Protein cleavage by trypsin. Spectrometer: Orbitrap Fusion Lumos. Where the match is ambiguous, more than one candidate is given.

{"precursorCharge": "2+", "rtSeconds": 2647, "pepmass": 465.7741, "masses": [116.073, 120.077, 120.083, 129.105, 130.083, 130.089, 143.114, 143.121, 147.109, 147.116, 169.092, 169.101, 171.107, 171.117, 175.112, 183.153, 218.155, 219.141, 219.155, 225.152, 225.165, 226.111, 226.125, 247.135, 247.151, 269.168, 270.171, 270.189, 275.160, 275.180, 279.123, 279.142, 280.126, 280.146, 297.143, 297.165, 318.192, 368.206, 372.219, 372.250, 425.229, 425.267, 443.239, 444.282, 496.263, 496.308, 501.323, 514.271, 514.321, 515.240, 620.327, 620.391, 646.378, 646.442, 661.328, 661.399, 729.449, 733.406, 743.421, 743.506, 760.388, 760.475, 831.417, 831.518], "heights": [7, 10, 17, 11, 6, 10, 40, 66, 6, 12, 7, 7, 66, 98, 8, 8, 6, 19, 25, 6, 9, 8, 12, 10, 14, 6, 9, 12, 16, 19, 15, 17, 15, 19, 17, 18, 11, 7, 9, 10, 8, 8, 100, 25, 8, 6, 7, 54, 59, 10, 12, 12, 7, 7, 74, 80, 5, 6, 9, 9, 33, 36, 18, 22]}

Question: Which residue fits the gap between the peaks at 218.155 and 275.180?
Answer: The two peaks differ by 57.025; this matches glycine (G), residue mass 57.021.

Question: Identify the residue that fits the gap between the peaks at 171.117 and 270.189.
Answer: Peak-to-peak difference 99.072; matches valine (V), residue mass 99.068.

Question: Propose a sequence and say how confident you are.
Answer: VAVFAPAGAK (confidence 99%)

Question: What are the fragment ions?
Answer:
m/z 120.083: F immonium
m/z 129.105: y1-H2O
m/z 130.089: y1-NH3
m/z 143.121: a2
m/z 147.116: y1
m/z 171.117: b2
m/z 218.155: y2
m/z 270.189: b3
m/z 275.180: y3
m/z 372.219: y8-NH3++
m/z 514.321: y6
m/z 661.399: y7
m/z 743.421: y8-NH3

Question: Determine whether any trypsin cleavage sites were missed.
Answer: None.

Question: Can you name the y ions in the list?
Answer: y1, y2, y3, y6 and y7.

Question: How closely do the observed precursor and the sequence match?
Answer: By calculation the m/z is 465.7740, which means an error of +0.2 ppm.